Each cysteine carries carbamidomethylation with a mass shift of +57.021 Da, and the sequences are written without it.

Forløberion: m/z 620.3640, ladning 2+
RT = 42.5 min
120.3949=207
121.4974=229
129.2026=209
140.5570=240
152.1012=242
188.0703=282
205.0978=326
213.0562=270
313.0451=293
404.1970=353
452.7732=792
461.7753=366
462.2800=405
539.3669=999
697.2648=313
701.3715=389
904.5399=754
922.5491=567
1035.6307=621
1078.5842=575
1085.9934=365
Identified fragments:
ion	m/z
y1	205.0978
y6	701.3715
b5	539.3669
b9	922.5491
b9++	461.7753
b10	1035.6307
b9-H2O	904.5399
b9-H2O++	452.7732
b9++ M+1	462.2800
Potential peptides:
1. RVIGLPGQTIW	0.75

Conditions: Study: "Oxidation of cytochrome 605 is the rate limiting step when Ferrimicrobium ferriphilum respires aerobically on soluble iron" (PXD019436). The origin of the sample is Ferrimicrobium acidiphilum DSM 19497. The sample: strain: DSM 19497; material: cells. Proteins were digested with trypsin. Measured on Orbitrap Fusion (HCD).